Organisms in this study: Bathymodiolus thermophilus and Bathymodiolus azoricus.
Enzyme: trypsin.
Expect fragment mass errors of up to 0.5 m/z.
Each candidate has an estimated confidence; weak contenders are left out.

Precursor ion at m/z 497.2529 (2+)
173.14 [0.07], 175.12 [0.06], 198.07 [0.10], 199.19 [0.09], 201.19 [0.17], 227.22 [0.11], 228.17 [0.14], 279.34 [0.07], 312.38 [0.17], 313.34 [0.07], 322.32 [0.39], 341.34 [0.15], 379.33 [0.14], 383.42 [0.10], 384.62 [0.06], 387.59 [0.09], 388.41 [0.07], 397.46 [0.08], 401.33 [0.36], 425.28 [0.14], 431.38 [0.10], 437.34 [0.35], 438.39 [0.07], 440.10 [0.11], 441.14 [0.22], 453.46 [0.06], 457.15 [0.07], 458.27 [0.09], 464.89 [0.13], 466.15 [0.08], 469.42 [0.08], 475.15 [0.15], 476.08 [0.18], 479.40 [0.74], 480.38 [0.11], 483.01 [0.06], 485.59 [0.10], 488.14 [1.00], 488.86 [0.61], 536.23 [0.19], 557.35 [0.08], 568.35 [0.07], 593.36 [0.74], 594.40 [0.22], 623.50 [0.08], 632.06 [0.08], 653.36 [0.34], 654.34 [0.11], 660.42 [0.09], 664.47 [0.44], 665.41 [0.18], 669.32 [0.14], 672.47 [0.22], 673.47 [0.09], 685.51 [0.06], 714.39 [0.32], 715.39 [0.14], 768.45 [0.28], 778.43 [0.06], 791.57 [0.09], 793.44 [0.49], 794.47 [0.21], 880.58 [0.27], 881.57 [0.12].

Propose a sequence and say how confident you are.
ISEAGVDFR (very high, 99%)

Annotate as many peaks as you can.
175.12  y1
322.32  y2
437.34  y3
593.36  y5
664.47  y6
793.44  y7
397.46  y7(2+)
880.58  y8
201.19  b2
401.33  b4
458.27  b5
557.35  b6
672.47  b7
173.14  a2
488.14  p-H2O(2+)
438.39  y3+i
594.40  y5+i
665.41  y6+i
673.47  b7+i
794.47  y7+i
881.57  y8+i

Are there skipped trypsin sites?
Count: 0.

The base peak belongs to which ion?
The peak at m/z 488.14 comes from p-H2O(2+), that is, the whole peptide after loss of water.